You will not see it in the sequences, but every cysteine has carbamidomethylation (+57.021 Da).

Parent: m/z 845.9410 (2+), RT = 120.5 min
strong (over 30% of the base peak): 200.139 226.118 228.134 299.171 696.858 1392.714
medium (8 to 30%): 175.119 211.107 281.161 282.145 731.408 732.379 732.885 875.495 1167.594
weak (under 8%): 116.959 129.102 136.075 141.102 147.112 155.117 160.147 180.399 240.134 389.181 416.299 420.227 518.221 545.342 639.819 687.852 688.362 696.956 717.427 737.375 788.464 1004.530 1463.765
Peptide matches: {"NLAPQYESAATELKR": "99%"}
PTMs: none
Chemical formula: C73H119N21O25
Theoretical neutral mass: 1689.8686 Da
Matched intensity: 89%
Bonds covered: 10 of 14
Measured neutral mass: 1689.867 Da
Matched peaks: 136.075 = imm(Y) | 175.119 = y1 | 200.139 = a2 | 211.107 = b2-17 | 226.118 = int. PQ | 228.134 = b2 | 281.161 = b3-18 | 282.145 = b3-17 | 299.171 = b3 | 389.181 = int. PQY | 416.299 = y3 | 545.342 = y4 | 639.819 = y11-17(2+) | 687.852 = y12-18(2+) | 696.858 = y12(2+) | 717.427 = y6 | 732.379 = y13(2+) | 732.885 = y13(2+) 13C | 788.464 = y7 | 875.495 = y8 | 1004.530 = y9 | 1167.594 = y10 | 1392.714 = y12 | 1463.765 = y13

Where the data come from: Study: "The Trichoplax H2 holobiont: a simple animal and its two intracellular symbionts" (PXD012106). Sample from Trichoplax sp. H2. Sample details: material: whole animals. Cleaved with trypsin. Spectra from Q Exactive, fragmentation method HCD.